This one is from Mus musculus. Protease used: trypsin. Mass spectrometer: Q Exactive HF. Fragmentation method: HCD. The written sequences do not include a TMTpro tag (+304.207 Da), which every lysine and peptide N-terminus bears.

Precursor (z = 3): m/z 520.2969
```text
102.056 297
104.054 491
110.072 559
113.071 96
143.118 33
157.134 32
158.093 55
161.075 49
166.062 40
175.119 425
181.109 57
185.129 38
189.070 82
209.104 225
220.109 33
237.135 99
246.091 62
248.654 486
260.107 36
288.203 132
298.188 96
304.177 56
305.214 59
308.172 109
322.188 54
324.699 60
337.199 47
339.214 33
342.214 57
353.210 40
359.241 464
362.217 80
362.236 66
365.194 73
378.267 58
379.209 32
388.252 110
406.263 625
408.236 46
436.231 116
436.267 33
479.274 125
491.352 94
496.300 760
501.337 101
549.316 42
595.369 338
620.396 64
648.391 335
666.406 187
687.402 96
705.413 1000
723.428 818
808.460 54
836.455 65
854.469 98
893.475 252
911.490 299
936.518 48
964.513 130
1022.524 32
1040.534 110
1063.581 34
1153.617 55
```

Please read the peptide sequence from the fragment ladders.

The uncharged mass of the precursor at m/z 520.2969 (3+) is 1557.869 Da.

In the y series, reading runs from the C-terminus and begins at water plus a proton (19.018):
y1 175.119: +156.101 = R
y2 288.203: +113.084 = L/I
y3 359.241: +71.038 = A
y4 496.300: +137.059 = H
y5 595.369: +99.069 = V
y6 666.406: +71.037 = A
y7 723.428: +57.022 = G
y8 854.469: +131.041 = M
y9 911.490: +57.021 = G
y10 1040.534: +129.044 = E
y11 1153.617: +113.083 = L/I
Going from the last y ion to the whole peptide (MH+): 405.26 = T with the terminal +304.21

The b ladder begins at 1.007 (a proton) and is read from the N-terminus:
b1 406.263: +405.256 = T with the terminal +304.21
b3 648.391: +242.128 = perhaps E + L/I (order unknown)
b4 705.413: +57.022 = G
b5 836.455: +131.042 = M
b6 893.475: +57.020 = G
b7 964.513: +71.038 = A
b8 1063.581: +99.068 = V

The matching sequence is TLEGMGAVHALR, which has a calculated mass of 1557.862 Da. The masses do not tell L from I, so that choice is not read from the ladders.

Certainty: confident, 99%
Identified fragments:
705.413: b4
723.428: y7
496.300: y4
406.263: b1
110.072: imm(H)
104.054: imm(M)
248.654: y4++
359.241: y3
175.119: y1
595.369: y5
648.391: b3
911.490: y9
102.056: imm(E)
893.475: b6
209.104: internal-HA
666.406: y6
288.203: y2
964.513: b7
479.274: y4-NH3
1040.534: y10
308.172: internal-AVH
501.337: b2-H2O
237.135: internal-VH
854.469: y8
298.188: y5++
687.402: b4-H2O
491.352: a2
189.070: internal-GM
362.217: y7++
365.194: internal-GAVH
836.455: b5
620.396: a3
246.091: internal-GMG
305.214: intact tag
378.267: a1
181.109: internal-HA-CO
342.214: y3-NH3
1153.617: y11
158.093: y1-NH3
808.460: a5
322.188: internal-HAL
161.075: internal-GM-CO
936.518: a7
185.129: internal-AL
260.107: internal-MGA
1063.581: b8
1022.524: y10-H2O
379.209: internal-AVHA
157.134: internal-AL-CO